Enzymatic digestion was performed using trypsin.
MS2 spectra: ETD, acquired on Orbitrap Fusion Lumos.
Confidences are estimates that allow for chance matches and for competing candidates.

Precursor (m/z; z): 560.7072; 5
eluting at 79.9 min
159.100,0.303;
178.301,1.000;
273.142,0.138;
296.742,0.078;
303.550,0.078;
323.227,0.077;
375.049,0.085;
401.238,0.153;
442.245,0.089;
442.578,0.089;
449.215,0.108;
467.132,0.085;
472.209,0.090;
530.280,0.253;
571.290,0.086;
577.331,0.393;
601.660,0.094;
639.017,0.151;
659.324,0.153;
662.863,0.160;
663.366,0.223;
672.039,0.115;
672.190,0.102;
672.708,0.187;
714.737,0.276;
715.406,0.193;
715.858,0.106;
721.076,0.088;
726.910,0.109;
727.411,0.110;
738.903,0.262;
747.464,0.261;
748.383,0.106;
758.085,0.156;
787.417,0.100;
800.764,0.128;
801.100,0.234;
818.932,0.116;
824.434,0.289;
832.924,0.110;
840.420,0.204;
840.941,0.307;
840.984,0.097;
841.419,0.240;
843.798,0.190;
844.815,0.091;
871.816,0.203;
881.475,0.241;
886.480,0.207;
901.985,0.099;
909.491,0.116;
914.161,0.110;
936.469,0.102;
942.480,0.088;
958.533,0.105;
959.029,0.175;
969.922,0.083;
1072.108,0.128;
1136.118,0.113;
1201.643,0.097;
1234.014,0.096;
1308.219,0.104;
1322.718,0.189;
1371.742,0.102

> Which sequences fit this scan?
NGYPIPQVIWYKNGRPLKEEKNR
Match confidence: 0.99

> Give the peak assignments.
159.100 z1; 273.142 z2; 401.238 z3; 530.280 z4; 659.324 z5; 577.331 z9^2; 662.863 z11^2; 442.245 z11^3; 726.910 z12^2; 639.017 z15^3; 449.215 c4; 886.480 c8; 738.903 c12^2; 824.434 c14^2; 672.039 c17^3; 714.737 c18^3; 1136.118 c19^2; 800.764 c20^3; 881.475 c22^3; 442.578 z11^3 isotope; 663.366 z11^2 isotope; 727.411 z12^2 isotope; 801.100 c20^3 isotope

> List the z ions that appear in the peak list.
z1, z2, z3, z4, z5, z9, z11, z12 and z15.

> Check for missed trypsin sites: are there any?
The sequence shows 3: after K12, K18 and K21.